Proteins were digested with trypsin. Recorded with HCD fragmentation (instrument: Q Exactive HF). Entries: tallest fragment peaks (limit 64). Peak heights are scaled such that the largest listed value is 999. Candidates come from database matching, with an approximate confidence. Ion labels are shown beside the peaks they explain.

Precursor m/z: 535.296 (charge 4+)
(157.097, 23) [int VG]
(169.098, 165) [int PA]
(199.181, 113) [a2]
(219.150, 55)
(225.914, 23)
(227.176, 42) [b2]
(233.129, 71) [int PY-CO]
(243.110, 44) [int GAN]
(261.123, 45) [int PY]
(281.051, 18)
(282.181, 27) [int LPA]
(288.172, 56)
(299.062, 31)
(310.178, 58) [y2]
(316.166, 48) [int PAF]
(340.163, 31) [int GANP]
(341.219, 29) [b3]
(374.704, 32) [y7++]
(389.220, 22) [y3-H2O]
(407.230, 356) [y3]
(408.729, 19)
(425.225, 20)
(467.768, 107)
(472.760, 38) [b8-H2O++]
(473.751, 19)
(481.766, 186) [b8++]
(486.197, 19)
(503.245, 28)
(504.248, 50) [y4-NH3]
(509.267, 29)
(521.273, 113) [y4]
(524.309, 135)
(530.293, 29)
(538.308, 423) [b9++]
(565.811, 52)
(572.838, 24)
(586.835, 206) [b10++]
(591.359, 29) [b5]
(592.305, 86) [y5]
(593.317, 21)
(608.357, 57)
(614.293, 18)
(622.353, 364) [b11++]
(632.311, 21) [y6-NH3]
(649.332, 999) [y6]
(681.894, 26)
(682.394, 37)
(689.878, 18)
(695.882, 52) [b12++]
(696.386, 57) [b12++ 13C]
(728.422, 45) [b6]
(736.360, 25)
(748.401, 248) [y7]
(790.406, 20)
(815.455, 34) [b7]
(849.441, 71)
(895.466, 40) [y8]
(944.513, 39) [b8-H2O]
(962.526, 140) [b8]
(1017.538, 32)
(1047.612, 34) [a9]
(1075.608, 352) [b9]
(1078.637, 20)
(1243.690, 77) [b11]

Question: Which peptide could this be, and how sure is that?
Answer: IINIHHSFLPAFVGANPYK
How sure: confident, 99%

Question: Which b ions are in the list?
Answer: b2, b3, b5, b6, b7, b8, b9, b10, b11 and b12.

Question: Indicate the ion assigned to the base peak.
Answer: The ion y6 gives the peak at m/z 649.332; it corresponds to the last 6 residues (GANPYK), charge 1+.